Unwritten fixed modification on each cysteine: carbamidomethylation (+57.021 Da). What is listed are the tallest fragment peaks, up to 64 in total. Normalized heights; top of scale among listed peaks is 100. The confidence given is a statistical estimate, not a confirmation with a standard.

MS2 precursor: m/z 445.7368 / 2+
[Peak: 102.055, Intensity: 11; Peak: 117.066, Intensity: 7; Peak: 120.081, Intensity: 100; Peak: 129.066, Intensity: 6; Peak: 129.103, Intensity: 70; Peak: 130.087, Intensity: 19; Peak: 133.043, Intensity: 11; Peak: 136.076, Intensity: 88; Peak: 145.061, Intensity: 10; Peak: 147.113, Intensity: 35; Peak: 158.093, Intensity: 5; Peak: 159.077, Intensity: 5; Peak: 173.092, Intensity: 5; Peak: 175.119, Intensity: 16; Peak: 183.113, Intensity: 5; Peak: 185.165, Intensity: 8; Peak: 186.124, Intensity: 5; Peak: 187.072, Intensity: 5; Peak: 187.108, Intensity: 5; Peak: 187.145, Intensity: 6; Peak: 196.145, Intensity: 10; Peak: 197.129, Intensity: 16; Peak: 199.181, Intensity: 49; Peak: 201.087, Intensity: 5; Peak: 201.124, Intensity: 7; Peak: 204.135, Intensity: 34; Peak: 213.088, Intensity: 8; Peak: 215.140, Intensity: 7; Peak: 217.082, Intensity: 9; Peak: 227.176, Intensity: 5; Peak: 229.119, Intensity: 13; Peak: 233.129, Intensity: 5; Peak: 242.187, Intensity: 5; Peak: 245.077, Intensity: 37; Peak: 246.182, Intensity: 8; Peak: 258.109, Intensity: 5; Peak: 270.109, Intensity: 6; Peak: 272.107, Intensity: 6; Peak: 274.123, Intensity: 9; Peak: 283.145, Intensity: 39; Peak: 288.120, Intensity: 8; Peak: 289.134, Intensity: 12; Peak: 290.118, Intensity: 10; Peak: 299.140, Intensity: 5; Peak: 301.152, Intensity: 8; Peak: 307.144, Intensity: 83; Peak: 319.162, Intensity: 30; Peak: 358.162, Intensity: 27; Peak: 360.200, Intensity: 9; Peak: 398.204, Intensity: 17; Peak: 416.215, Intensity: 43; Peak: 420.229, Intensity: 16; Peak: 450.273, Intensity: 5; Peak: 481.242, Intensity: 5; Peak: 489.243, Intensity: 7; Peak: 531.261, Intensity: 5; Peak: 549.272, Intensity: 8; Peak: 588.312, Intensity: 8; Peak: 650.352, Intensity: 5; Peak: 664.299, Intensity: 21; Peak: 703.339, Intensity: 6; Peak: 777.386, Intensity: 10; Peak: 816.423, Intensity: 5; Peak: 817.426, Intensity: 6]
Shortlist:
  LLDEICK (0.99)
Chemical formula: C38H67N9O13S
Calculated mass: 889.4579 Da
Explained intensity: 37%
Backbone bonds with an ion: 6 of 6
From protein: tRNA-2-methylthio-N(6)-dimethylallyladenosine synthase (miaB, Q8RG43)
Protein positions: 216-222
Organism: Fusobacterium nucleatum
Precursor neutral mass: 889.459 Da
Peak assignments: 307.144 -> y2, 129.103 -> y1-H2O, 199.181 -> a2, 147.113 -> y1, 358.162 -> int. LDE, 664.299 -> y5, 130.087 -> y1-NH3, 420.229 -> y3, 289.134 -> y2-H2O, 102.055 -> immonium E, 133.043 -> immonium C(cam), 777.386 -> y6, 290.118 -> y2-NH3, 549.272 -> y4, 227.176 -> b2, 531.261 -> y4-H2O

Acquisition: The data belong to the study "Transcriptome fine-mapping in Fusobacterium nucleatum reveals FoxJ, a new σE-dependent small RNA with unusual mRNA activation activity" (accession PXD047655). Taxonomy: Fusobacterium nucleatum subsp. nucleatum ATCC 23726. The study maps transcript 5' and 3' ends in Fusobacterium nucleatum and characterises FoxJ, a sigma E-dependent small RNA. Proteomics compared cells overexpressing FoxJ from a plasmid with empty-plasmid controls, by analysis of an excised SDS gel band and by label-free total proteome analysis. Peptides were generated by digestion with trypsin. Mass spectrometer Orbitrap Fusion, fragmentation HCD.